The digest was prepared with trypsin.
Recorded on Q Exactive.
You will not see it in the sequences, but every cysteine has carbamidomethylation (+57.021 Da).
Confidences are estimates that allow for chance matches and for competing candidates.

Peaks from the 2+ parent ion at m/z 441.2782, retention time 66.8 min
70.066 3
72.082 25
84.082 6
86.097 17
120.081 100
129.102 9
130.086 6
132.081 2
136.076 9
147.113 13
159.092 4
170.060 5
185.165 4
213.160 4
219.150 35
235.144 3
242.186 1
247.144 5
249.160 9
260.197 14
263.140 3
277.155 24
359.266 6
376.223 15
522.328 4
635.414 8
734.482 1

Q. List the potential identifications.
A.
  FVLYVIK (near certain, 99%)

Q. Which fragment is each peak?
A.
- Imm-V, 72.082
- Imm-K-NH3, 84.082
- Imm-L/I, 86.097
- Imm-F, 120.081
- y1-H2O+, 129.102
- y1-NH3+, 130.086
- Imm-Y, 136.076
- y1+, 147.113
- internal-VL-CO, 185.165
- internal-VL, 213.160
- a2+, 219.150
- internal-YV-CO, 235.144
- y2-H2O+, 242.186
- b2+, 247.144
- internal-LY-CO, 249.160
- y2+, 260.197
- internal-YV, 263.140
- internal-LY, 277.155
- y3+, 359.266
- internal-VLY, 376.223
- y4+, 522.328
- y5+, 635.414
- y6+, 734.482

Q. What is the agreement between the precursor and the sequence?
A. The theoretical m/z is 441.2784, which gives an error of -0.4 ppm.